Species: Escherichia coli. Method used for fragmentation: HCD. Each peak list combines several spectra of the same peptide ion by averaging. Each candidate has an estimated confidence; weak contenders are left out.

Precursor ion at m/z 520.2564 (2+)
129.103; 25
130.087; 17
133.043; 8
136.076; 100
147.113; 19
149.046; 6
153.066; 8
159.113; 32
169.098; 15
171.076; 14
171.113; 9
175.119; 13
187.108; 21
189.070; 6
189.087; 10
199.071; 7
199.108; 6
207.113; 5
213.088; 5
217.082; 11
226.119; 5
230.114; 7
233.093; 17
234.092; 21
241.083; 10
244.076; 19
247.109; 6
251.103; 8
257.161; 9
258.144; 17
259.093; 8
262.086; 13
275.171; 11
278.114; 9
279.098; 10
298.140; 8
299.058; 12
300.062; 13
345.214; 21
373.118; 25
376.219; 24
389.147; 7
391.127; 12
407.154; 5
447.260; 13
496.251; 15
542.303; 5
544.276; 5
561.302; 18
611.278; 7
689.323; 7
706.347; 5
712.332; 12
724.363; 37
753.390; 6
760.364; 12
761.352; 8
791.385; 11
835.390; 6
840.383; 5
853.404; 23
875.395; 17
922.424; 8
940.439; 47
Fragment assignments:
- 129.103: y1-H2O
- 130.087: y1-NH3
- 136.076: imm Y
- 147.113: y1
- 159.113: a2
- 169.098: b2-H2O
- 187.108: b2
- 189.087: int(SE-CO)
- 199.071: int(SE-H2O)
- 217.082: int(SE)
- 230.114: int(TQ)
- 257.161: y2-H2O
- 258.144: y2-NH3
- 275.171: y2
- 278.114: int(YN)
- 298.140: b3-H2O
- 376.219: y3
- 389.147: int(EYN-H2O)
- 407.154: int(EYN)
- 447.260: y4
- 544.276: y5-NH3
- 561.302: y5
- 706.347: y6-H2O
- 724.363: y6
- 835.390: y7-H2O
- 853.404: y7
- 875.395: b8-H2O
- 922.424: y8-H2O
- 940.439: y8
Match: VSEYNATQK
Conf.: 99%
PTMs: none; Molecular formula: C44H70N12O17; Calculated mass: 1038.4982 Da; From protein: DNA gyrase subunit B (gyrB, P0AES6); Protein positions: 584-592; Species: Escherichia coli